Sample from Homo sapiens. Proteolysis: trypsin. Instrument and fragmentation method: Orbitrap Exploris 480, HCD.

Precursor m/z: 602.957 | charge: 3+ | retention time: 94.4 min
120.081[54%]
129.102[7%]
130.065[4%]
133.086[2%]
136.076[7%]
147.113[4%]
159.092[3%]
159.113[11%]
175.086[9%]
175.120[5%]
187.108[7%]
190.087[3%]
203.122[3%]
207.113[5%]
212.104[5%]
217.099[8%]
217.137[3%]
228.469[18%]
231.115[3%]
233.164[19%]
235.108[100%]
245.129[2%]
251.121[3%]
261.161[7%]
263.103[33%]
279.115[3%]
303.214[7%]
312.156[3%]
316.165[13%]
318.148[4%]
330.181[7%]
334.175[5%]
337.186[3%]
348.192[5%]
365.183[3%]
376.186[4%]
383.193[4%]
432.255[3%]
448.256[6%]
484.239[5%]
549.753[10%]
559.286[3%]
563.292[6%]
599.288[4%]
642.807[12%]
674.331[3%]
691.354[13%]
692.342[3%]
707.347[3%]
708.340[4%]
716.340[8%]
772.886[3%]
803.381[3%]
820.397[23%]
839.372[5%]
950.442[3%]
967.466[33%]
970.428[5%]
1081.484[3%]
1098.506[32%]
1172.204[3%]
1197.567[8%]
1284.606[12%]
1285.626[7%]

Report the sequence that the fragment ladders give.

The precursor at m/z 602.957, charge 3+, has a neutral mass of 1805.849 Da.

Series: y; read from: C-terminus; start: water plus a proton (19.018):
y1 147.113: +128.095 = K
y2 303.214: +156.101 = R
y3 432.255: +129.041 = E
y4 563.292: +131.037 = M
y5 691.354: +128.062 = Q
y6 820.397: +129.043 = E
y7 967.466: +147.069 = F
y8 1098.506: +131.040 = M
y9 1197.567: +99.061 = V
y10 1284.606: +87.039 = S
Last y ion to whole peptide (MH+): 522.25 = a stretch that the mass alone does not identify

b ladder, starting at 1.007 for a proton, read from the N-terminus:
b2 263.103: +262.096 = a gap consistent with D + F, or M + M
b3 376.186: +113.083 = L/I

The complement of y 1284.606 lies 147.07 from b 376.186: F

That gives [262.096 Da]LFSVMFEQMERK; these steps do not settle the rest. I and L are not distinguished.

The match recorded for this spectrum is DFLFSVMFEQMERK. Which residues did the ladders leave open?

Gap 262.096 -> DF (262.095)
Calculated mass 1805.848 Da; observed 1805.849 Da.

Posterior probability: 99%
Peak identities: F immonium (120.08); y1-H2O (129.10); y1 (147.11); internal-SV-CO (159.11); internal-SV (187.11); internal-VM-CO (203.12); internal-VM (231.12); internal-FL-CO (233.16); a2 (235.11); internal-MF-CO (251.12); internal-FL (261.16); b2 (263.10); internal-MF (279.12); y2 (303.21); internal-FSV-H2O (316.17); internal-SVM (318.15); internal-FSV (334.18); a3 (348.19); b3 (376.19); y3 (432.26); y7++ (484.24); y8++ (549.75); y4 (563.29); y9++ (599.29); y10++ (642.81); y5-NH3 (674.33); y5 (691.35); y11++ (716.34); y12++ (772.89); y6 (820.40); y7-NH3 (950.44); y7 (967.47); y8-NH3 (1081.48); y8 (1098.51); y9 (1197.57); y10 (1284.61)